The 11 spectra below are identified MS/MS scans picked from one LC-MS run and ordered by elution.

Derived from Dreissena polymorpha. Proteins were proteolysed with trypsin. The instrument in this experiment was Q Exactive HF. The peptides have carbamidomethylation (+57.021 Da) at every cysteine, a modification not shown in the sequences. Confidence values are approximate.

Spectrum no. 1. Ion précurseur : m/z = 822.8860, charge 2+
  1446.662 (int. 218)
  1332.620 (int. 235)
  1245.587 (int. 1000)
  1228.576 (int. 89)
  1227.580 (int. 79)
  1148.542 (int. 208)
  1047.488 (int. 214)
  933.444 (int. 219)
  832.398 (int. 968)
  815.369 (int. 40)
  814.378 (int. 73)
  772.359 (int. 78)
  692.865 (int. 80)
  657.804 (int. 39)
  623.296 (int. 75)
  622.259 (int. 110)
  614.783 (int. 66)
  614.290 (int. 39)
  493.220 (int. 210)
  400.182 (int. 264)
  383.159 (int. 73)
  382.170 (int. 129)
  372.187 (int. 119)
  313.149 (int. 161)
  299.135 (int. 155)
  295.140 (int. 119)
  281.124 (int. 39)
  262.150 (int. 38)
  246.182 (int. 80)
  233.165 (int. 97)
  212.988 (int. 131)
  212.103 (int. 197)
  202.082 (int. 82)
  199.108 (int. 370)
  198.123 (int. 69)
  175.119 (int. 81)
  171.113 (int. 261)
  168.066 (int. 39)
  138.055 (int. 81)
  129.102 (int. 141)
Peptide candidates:
1. TPNSPTNTPLECASR, probability 0.99
Bond coverage: 12 of 14; Taxon: Dreissena polymorpha
Interpreted peaks: 171.113 a2, 175.119 y1, 199.108 b2, 202.082 int. NS, 212.103 int. PN, 262.150 y2, 281.124 int. PNS-H2O, 295.140 b3-H2O, 299.135 int. PNS, 313.149 b3, 372.187 a4, 382.170 b4-H2O, 383.159 b4-NH3, 400.182 b4, 493.220 y4, 614.290 y11-H2O++, 614.783 y11-NH3++, 622.259 y5, 623.296 y11++, 657.804 y12-H2O++, 772.359 y14++, 814.378 prec-NH3++, 815.369 y7-NH3, 832.398 y7, 933.444 y8, 1047.488 y9, 1148.542 y10, 1227.580 y11-H2O, 1228.576 y11-H2O isotope, 1245.587 y11, 1332.620 y12, 1446.662 y13

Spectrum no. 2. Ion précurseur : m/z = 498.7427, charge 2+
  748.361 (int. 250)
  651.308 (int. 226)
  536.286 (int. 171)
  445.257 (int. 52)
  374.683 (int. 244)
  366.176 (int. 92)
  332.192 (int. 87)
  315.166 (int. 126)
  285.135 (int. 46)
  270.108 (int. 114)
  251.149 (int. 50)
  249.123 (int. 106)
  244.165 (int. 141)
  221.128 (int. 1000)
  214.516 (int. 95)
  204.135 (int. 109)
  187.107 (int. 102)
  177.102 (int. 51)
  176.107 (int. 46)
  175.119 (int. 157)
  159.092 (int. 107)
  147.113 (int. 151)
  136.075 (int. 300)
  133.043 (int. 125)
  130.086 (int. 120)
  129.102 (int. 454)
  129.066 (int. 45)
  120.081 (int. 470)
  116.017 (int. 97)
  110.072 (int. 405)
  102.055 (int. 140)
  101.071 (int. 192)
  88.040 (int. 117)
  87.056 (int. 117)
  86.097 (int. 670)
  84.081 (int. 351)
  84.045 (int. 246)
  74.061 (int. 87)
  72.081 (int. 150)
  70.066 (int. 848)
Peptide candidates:
1. TFPDGFQGK, probability 0.99
Bond coverage: 6 of 8; Taxon: Dreissena polymorpha
Interpreted peaks: 70.066 imm(P), 74.061 a1, 84.045 imm(Q-NH3), 84.081 imm(K-NH3), 88.040 imm(D), 101.071 imm(Q), 120.081 imm(F), 129.102 y1-H2O, 130.086 y1-NH3, 147.113 y1, 187.107 y2-NH3, 204.135 y2, 221.128 a2, 249.123 b2, 270.108 int. PDG, 315.166 y3-NH3, 332.192 y3, 374.683 y7++, 536.286 y5, 651.308 y6, 748.361 y7

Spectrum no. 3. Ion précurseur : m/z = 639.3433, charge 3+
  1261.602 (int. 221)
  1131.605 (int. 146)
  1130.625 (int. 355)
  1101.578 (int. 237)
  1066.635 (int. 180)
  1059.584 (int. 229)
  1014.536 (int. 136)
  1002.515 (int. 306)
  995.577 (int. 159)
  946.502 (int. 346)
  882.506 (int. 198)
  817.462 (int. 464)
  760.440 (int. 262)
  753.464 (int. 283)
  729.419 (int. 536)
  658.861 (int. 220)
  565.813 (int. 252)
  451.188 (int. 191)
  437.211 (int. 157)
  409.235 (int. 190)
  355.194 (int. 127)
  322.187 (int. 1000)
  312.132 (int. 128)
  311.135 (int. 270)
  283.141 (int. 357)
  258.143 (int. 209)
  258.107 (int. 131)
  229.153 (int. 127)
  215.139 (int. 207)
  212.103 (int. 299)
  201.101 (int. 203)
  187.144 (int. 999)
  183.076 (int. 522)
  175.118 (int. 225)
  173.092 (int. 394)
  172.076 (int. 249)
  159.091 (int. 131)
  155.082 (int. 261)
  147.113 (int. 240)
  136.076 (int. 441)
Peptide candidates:
1. EAGAGTLSVAIEGPGKAM(ox)IK, probability 0.90
Bond coverage: 8 of 19; Taxon: Dreissena polymorpha
Interpreted peaks: 147.113 y1, 173.092 a2, 183.076 b2-H2O, 212.103 int. GPG, 258.107 b3, 258.143 int. SVA, 311.135 b4-H2O, 409.235 y8++, 565.813 y11++, 658.861 y13++, 753.464 y8-CH4SO, 760.440 y7, 817.462 y8, 882.506 y9-CH4SO, 946.502 y9, 1059.584 y10, 1130.625 y11

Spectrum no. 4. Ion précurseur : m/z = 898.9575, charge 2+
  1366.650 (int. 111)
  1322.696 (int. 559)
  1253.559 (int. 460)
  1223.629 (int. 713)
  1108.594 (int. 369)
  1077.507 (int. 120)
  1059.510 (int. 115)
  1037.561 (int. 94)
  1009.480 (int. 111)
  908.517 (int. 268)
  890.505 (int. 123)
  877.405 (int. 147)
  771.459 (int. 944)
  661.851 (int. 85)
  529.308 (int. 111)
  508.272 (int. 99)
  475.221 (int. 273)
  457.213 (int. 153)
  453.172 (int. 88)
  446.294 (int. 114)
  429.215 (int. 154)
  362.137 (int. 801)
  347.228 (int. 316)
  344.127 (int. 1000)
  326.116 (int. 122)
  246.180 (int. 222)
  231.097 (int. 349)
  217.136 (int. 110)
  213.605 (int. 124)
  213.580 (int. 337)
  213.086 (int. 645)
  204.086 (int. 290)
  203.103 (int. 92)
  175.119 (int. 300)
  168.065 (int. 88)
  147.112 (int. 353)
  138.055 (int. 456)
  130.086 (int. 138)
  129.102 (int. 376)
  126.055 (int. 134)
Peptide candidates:
1. ETMIVDAEHPVEVTVK, probability 0.99
Bond coverage: 12 of 15; Taxon: Dreissena polymorpha
Interpreted peaks: 129.102 y1-H2O, 130.086 y1-NH3, 147.112 y1, 203.103 a2, 213.086 b2-H2O, 231.097 b2, 246.180 y2, 344.127 b3-H2O, 347.228 y3, 362.137 b3, 446.294 y4, 453.172 int. DAEH, 457.213 b4-H2O, 475.221 b4, 661.851 y12++, 771.459 y7, 890.505 y8-H2O, 908.517 y8, 1037.561 y9, 1108.594 y10, 1223.629 y11, 1322.696 y12

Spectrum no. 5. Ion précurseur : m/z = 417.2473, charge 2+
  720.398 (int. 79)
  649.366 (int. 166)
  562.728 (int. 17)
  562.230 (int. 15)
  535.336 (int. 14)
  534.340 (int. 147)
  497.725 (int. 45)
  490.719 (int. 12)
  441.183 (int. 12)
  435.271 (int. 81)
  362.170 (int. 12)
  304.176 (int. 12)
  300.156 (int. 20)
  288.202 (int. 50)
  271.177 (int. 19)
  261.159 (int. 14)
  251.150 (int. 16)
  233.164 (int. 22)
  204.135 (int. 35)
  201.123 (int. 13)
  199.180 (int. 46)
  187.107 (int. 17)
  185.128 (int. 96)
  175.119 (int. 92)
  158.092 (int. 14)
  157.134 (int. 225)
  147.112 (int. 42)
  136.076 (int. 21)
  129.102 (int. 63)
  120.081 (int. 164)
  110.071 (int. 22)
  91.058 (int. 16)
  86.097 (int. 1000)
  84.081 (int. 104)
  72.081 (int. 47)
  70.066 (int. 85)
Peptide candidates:
1. LADVFLR, probability 0.99
Bond coverage: 6 of 6
Interpreted peaks: 72.081 imm(V), 86.097 imm(L/I), 120.081 imm(F), 157.134 a2, 158.092 y1-NH3, 175.119 y1, 185.128 b2, 233.164 int. FL-CO, 261.159 int. FL, 271.177 y2-NH3, 288.202 y2, 300.156 b3, 362.170 int. DVF, 435.271 y3, 534.340 y4, 649.366 y5, 720.398 y6

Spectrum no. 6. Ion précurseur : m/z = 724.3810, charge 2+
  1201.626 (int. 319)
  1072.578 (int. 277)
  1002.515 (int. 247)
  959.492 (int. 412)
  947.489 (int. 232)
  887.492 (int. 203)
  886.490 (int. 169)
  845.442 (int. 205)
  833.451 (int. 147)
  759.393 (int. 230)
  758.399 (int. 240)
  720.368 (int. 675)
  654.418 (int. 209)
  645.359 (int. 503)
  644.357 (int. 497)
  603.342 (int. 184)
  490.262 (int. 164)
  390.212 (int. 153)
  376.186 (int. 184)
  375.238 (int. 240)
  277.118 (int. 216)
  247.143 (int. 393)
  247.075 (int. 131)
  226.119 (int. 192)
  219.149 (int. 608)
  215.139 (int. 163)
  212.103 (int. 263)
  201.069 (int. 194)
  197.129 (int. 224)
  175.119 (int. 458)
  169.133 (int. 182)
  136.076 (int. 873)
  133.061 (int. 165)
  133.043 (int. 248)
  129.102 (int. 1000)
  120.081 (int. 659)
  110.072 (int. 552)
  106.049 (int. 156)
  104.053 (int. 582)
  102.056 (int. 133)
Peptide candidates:
1. VFELNNQLDTVR, probability 0.99
Bond coverage: 8 of 11; Taxon: Dreissena polymorpha
Interpreted peaks: 102.056 imm(E), 120.081 imm(F), 175.119 y1, 219.149 a2, 247.143 b2, 375.238 y3, 376.186 b3, 490.262 y4, 603.342 y5, 845.442 y7, 959.492 y8, 1072.578 y9, 1201.626 y10

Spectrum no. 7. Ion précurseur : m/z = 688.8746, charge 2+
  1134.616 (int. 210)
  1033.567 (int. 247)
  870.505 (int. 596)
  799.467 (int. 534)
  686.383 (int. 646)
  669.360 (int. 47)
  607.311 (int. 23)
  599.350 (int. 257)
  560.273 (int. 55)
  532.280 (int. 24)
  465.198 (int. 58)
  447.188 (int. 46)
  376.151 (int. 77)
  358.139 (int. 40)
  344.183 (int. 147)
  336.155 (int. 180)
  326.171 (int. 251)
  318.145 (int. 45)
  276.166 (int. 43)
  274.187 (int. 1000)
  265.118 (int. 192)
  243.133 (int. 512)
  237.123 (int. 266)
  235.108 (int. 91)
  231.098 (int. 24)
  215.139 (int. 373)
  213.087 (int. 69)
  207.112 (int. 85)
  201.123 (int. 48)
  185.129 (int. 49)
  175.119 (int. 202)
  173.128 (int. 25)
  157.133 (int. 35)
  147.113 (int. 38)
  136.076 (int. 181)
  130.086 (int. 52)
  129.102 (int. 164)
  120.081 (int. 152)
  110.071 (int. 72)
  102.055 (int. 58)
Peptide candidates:
1. LETYAISPIDVR, probability 0.99
Bond coverage: 8 of 11; Taxon: Dreissena polymorpha
Interpreted peaks: 102.055 imm(E), 136.076 imm(Y), 157.133 int. AI-CO, 173.128 int. IS-CO, 175.119 y1, 185.129 int. AI, 201.123 int. IS, 207.112 int. YA-CO, 213.087 int. ET-H2O, 215.139 a2, 231.098 int. ET, 235.108 int. YA, 237.123 int. TY-CO, 243.133 b2, 265.118 int. TY, 274.187 y2, 318.145 int. TYA-H2O, 326.171 b3-H2O, 336.155 int. TYA, 344.183 b3, 465.198 int. ETYA, 560.273 b5-H2O, 599.350 y5, 669.360 y6-NH3, 686.383 y6, 799.467 y7, 870.505 y8, 1033.567 y9, 1134.616 y10

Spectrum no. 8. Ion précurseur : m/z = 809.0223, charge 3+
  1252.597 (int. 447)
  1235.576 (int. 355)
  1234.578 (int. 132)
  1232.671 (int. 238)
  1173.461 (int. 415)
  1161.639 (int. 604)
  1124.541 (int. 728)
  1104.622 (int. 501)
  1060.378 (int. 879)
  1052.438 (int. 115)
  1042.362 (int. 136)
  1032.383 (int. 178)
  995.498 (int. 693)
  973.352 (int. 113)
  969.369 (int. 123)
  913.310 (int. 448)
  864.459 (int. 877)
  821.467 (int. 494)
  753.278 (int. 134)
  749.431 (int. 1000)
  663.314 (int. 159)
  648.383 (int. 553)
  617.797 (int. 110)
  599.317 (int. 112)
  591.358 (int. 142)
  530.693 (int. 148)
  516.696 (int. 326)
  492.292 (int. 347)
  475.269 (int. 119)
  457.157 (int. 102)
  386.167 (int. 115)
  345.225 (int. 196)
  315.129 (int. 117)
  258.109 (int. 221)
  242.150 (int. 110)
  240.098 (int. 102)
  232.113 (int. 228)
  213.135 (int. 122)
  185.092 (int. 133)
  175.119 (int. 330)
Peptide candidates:
1. SPSGGHDDCFIQEMDTGVFGIR, probability 0.99
Bond coverage: 15 of 21; Taxon: Dreissena polymorpha
Interpreted peaks: 175.119 y1, 185.092 b2, 240.098 int. QE-H2O, 242.150 int. IQ, 258.109 int. QE, 345.225 y3, 386.167 b5, 457.157 b9++, 475.269 y4-NH3, 492.292 y4, 530.693 b10++, 591.358 y5, 617.797 y11-H2O++, 648.383 y6, 749.431 y7, 753.278 b8, 864.459 y8, 913.310 b9, 995.498 y9, 1032.383 a10, 1042.362 b10-H2O, 1060.378 b10, 1124.541 y10, 1173.461 b11, 1234.578 y11-H2O, 1235.576 y11-NH3, 1252.597 y11

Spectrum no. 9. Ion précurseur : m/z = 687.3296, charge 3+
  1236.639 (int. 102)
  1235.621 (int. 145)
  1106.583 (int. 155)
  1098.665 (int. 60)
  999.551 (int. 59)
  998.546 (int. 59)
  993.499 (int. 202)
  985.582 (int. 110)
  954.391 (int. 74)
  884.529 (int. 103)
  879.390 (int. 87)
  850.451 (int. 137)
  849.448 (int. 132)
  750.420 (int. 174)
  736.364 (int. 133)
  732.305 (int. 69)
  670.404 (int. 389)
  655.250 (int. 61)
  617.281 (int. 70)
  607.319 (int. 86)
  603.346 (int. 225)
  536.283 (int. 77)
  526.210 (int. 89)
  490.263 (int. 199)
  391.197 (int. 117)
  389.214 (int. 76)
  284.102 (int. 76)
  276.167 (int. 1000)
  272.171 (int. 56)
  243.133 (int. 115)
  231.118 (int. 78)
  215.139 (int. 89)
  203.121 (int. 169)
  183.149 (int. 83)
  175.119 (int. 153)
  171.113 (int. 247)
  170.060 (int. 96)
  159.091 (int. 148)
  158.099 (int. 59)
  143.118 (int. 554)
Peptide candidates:
1. GLEEGMAHEINEFIVDTR, probability 0.99
Bond coverage: 10 of 17; Taxon: Dreissena polymorpha
Interpreted peaks: 143.118 a2, 171.113 b2, 175.119 y1, 215.139 int. LE-CO, 243.133 int. LE, 276.167 y2, 391.197 y3, 490.263 y4, 603.346 y5, 750.420 y6, 954.391 b9, 993.499 y8, 1106.583 y9, 1235.621 y10
Likely also present: VKDVILESNPLLEAFGNAK, 3+, precursor 686.38. Ions: 389.214 y4, 536.283 y5, 607.319 y6, 736.364 y7, 849.448 y8, 998.546 b9

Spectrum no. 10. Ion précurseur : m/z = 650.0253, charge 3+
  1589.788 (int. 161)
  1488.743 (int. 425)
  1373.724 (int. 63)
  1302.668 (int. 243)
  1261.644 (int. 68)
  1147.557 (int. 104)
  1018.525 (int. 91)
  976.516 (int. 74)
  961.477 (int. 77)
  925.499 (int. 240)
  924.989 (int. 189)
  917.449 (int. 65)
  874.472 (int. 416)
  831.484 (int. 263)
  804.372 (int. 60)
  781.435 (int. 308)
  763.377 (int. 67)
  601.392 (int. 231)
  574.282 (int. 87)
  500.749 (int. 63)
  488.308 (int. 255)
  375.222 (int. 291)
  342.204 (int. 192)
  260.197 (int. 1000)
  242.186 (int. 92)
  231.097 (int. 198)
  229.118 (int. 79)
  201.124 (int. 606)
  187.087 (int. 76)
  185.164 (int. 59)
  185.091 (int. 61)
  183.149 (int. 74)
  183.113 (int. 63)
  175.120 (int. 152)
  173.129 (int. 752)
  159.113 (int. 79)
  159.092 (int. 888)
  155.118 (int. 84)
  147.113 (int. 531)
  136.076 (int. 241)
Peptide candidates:
1. VTWYRPNSLTELLDLK, probability 0.99
Bond coverage: 9 of 15; Taxon: Dreissena polymorpha
Interpreted peaks: 136.076 imm(Y), 147.113 y1, 159.092 imm(W), 173.129 a2, 183.113 b2-H2O, 201.124 b2, 229.118 int. LD, 231.097 int. TE, 242.186 y2-H2O, 260.197 y2, 342.204 int. LLD, 375.222 y3, 488.308 y4, 601.392 y5, 781.435 y13++, 831.484 y7, 874.472 y14++, 924.989 y15++, 925.499 y15++ isotope

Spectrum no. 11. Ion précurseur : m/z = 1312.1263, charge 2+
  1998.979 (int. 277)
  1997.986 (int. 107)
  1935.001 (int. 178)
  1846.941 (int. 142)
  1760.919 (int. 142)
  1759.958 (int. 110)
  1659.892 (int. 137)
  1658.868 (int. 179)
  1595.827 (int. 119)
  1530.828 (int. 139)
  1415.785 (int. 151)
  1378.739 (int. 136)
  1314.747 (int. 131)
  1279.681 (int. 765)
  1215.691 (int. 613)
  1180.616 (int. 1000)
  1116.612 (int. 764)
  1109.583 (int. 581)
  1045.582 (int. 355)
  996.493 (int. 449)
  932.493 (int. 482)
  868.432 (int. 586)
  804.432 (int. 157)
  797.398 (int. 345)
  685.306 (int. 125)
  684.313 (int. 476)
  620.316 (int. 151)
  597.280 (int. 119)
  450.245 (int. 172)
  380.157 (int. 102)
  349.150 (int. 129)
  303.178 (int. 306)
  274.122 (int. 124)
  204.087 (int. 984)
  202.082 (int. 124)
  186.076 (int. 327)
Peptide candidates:
1. NSYGGFSSTQDTVVALQALSM(ox)FGAR, probability 0.99
Bond coverage: 13 of 24; Taxon: Dreissena polymorpha
Interpreted peaks: 202.082 b2, 303.178 y3, 349.150 int. GGFS, 450.245 y4, 597.280 y5, 620.316 y6-CH4SO, 684.313 y6, 797.398 y7, 804.432 y8-CH4SO, 868.432 y8, 932.493 y9-CH4SO, 996.493 y9, 1045.582 y10-CH4SO, 1109.583 y10, 1116.612 y11-CH4SO, 1180.616 y11, 1215.691 y12-CH4SO, 1279.681 y12, 1314.747 y13-CH4SO, 1378.739 y13, 1530.828 y15-CH4SO, 1997.986 y19